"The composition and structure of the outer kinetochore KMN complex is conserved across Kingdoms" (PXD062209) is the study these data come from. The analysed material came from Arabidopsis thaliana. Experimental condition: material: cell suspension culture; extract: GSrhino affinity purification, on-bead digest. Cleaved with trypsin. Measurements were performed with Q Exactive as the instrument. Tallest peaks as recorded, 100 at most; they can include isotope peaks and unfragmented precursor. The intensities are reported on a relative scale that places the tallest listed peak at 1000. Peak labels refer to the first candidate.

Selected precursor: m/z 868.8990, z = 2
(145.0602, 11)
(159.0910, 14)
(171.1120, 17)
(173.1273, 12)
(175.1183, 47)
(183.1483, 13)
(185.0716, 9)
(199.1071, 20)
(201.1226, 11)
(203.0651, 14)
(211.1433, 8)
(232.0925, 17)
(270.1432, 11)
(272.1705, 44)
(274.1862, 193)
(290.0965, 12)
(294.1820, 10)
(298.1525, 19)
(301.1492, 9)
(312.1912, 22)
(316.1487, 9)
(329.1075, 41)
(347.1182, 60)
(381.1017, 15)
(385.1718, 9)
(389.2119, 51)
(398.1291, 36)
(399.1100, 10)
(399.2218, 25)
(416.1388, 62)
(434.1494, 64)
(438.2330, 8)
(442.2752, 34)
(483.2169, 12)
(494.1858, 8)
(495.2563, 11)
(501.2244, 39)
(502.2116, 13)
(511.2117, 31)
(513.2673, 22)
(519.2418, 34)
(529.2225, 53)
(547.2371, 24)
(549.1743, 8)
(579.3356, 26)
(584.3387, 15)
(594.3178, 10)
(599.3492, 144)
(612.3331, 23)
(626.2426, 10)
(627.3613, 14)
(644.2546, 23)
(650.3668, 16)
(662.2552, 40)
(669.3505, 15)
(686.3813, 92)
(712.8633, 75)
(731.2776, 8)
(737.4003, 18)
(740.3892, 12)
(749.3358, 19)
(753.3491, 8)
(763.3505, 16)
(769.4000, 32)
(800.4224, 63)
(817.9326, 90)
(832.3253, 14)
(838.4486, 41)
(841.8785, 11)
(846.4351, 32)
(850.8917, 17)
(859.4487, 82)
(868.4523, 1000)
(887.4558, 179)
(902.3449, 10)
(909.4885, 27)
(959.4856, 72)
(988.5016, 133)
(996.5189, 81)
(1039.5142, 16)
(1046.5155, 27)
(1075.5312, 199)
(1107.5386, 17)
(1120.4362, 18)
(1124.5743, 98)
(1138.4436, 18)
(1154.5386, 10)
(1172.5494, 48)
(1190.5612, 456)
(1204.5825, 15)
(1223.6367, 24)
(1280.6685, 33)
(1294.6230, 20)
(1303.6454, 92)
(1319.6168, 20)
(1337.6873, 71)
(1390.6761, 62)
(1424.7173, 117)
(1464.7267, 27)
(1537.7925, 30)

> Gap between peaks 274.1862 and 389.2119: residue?
The distance between the peaks is 115.0257, which fits the residue mass of aspartate (D), 115.0269.

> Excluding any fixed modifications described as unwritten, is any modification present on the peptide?
No, there is none to report.

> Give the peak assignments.
1190.5612 is y11+, 1075.5312 is y10+, 274.1862 is y2+, 887.4558 is y8+, 599.3492 is y5+, 988.5016 is y9+, 686.3813 is y6+, 1303.6454 is y12+, 434.1494 is b5+, 800.4224 is y7+, 1390.6761 is y13+, 416.1388 is b5-H2O+, 347.1182 is b4+, 529.2225 is b6-H2O+, 389.2119 is y3+, 1172.5494 is y11-H2O+, 175.1183 is y1+, 329.1075 is b4-H2O+, 662.2552 is b7+, 519.2418 is a6+, 547.2371 is b6+, 644.2546 is b7-H2O+, 1138.4436 is b12+, 1120.4362 is b12-H2O+, 232.0925 is b3+, 669.3505 is y6-NH3+, 832.3253 is b9-H2O+, 203.0651 is int SD, 183.1483 is int PI-CO, 290.0965 is int SDS, 173.1273 is int SI-CO, 145.0602 is b2+, 201.1226 is int SI, 316.1487 is int DSI, 211.1433 is int PI, 753.3491 is y14++, 731.2776 is b8-H2O+

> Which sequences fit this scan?
SGSDSIDSTSNSPIDVR, almost certain